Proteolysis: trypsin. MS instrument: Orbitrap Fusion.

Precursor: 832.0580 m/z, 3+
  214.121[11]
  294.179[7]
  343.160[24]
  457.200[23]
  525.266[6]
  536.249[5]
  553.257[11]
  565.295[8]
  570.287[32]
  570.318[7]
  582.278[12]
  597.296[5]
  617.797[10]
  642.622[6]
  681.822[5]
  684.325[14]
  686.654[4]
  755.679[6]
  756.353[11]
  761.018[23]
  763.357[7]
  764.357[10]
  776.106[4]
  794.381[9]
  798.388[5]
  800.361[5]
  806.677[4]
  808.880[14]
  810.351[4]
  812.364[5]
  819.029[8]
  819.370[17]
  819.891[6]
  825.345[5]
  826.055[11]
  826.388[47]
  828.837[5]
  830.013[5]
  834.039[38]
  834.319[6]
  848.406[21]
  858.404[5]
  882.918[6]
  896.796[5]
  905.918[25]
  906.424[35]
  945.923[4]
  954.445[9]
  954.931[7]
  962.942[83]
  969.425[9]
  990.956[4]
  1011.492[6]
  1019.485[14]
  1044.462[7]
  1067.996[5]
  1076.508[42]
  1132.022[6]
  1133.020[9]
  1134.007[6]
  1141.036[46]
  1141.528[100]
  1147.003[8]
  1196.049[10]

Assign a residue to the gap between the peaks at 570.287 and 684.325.
The interval measures 114.038 and matches asparagine (N), residue mass 114.043.

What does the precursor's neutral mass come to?
In daltons, 2493.152, from (m/z − 1.00728) × 3.

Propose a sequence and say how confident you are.
  NVENINN[Deamidated]GLYQAGEHFQGVDFK, probability 98%

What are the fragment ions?
- b2+, 214.12
- y2+, 294.18
- b3+, 343.16
- b4+, 457.20
- b5-NH3+, 553.26
- y5+, 565.30
- b5+, 570.29
- y10++, 582.28
- y11++, 617.80
- y12++, 681.82
- b6+, 684.33
- y20+++, 761.02
- y13++, 763.36
- b15-NH3++, 819.37
- y14++, 819.89
- p-H2O+++, 826.06
- p-NH3+++, 826.39
- y15++, 848.41
- y16++, 905.92
- y16++ isotope, 906.42
- y17-NH3++, 954.45
- y17++, 962.94
- y18++, 1019.49
- y19-NH3++, 1068.00
- y19++, 1076.51
- y20-H2O++, 1132.02
- y20++, 1141.04
- y20++ isotope, 1141.53